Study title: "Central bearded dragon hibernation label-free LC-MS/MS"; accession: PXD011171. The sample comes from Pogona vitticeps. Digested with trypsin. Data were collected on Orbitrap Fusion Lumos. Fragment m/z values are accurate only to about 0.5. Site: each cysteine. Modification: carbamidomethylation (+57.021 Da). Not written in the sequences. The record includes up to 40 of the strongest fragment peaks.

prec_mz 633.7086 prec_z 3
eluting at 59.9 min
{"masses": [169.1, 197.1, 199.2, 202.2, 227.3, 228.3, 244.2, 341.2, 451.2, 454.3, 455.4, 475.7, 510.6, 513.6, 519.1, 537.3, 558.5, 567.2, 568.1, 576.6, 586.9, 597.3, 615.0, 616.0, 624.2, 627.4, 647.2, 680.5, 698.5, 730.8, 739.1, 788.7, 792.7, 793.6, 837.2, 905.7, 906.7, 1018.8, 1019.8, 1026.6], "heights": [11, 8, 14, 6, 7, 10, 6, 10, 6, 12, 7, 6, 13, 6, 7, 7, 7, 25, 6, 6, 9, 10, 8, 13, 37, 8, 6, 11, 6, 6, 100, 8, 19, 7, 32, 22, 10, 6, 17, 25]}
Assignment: IIPVPDTHPLLVFVNPK
Assignment confidence: 0.90
Also possible: none close
Mods: none
Monoisotopic mass: 1898.1030 Da
Explained intensity: 46%
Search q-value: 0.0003
Source protein: Diacylglycerol kinase (DGKA, A0A6J0SQ98)
Order not fixed by the main ion series: P5-H8, P9-N15, P16-K17
Fragment assignments: y2+ = 244.2, y9+ = 1026.6, y13++ = 739.1, y14++ = 788.7, y15++ = 837.2, y15+++ = 558.5, b2+ = 227.3, y3-NH3+ = 341.2, y11-H2O++ = 624.2, a2+ = 199.2